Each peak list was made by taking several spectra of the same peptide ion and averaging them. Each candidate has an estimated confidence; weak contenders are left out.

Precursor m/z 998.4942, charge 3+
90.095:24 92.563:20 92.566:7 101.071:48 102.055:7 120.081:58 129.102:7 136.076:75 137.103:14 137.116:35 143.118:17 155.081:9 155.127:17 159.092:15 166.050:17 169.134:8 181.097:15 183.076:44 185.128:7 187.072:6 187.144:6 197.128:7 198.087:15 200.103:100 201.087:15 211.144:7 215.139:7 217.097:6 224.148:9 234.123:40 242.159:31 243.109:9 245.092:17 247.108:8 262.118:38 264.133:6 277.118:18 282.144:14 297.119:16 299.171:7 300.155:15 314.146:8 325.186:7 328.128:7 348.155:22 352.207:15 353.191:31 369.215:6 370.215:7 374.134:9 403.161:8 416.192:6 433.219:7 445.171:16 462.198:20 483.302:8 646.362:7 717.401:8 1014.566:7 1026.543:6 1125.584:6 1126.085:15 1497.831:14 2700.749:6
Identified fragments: 200.103 (b2), 136.076 (imm Y), 120.081 (imm F), 101.071 (imm Q), 183.076 (b2-NH3), 348.155 (int(FEA)), 462.198 (b4), 445.171 (b4-NH3), 297.119 (b3-H2O), 300.155 (int(EAV)), 282.144 (int(EAV-H2O)), 299.171 (int(VAQ)), 102.055 (imm E), 369.215 (int(PSLA))
Possible peptides:
#1 AQN[Deamidated]FEAVAQYQFDFGLRPSLAYLQSK[Deamidated]: 25%
#2 AQNFEAVAQYQ[Deamidated]FDFGLRPSLAYLQSK[Deamidated]: 10%
#3 AQNFEAVAQ[Deamidated]YQFDFGLRPSLAYLQSK[Deamidated]: 10%
#4 AQNFEAVAQYQFDFGLRPSLAYLQ[Deamidated]SK[Deamidated]: 10%
The peaks do not settle the modification site.

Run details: Sample organism: Escherichia coli. The data were collected using HCD fragmentation.